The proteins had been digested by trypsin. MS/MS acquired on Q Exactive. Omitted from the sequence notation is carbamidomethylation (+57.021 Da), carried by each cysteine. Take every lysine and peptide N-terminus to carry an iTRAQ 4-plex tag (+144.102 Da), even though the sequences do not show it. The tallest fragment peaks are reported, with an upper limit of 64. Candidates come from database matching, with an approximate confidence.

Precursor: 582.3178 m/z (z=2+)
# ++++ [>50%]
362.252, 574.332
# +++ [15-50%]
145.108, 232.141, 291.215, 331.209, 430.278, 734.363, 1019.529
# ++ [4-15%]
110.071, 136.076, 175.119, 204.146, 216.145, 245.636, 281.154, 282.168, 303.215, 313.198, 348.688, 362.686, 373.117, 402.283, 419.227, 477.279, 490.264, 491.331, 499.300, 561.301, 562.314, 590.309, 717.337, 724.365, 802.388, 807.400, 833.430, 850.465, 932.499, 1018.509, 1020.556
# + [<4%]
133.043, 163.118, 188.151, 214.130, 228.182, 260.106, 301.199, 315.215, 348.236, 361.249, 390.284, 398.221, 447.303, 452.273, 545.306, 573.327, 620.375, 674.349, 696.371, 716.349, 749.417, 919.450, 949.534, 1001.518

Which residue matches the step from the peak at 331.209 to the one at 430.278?
Spacing 99.069 -> valine (V), residue mass 99.068.

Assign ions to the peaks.
291.215 = y1, 362.252 = y2, 477.279 = y3, 574.332 = y4, 734.363 = y5, 833.430 = y6, 932.499 = y7, 232.141 = b1, 331.209 = b2, 430.278 = b3, 590.309 = b4, 802.388 = b6, 716.349 = y5-H2O, 717.337 = y5-NH3, 313.198 = b2-H2O, 204.146 = a1, 303.215 = a2, 402.283 = a3, 562.314 = a4, 260.106 = internal VC, 373.117 = internal CPD, 133.043 = Imm-C(cam), 145.108 = cleaved tag

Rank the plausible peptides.
SVVCPDAK, very strong

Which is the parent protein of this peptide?
Progranulin (Grn, P28798), residues 204 to 211.

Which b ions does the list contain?
b1, b2, b3, b4 and b6.

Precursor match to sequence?
The calculated m/z is 582.3203, so the error is -4.2 ppm.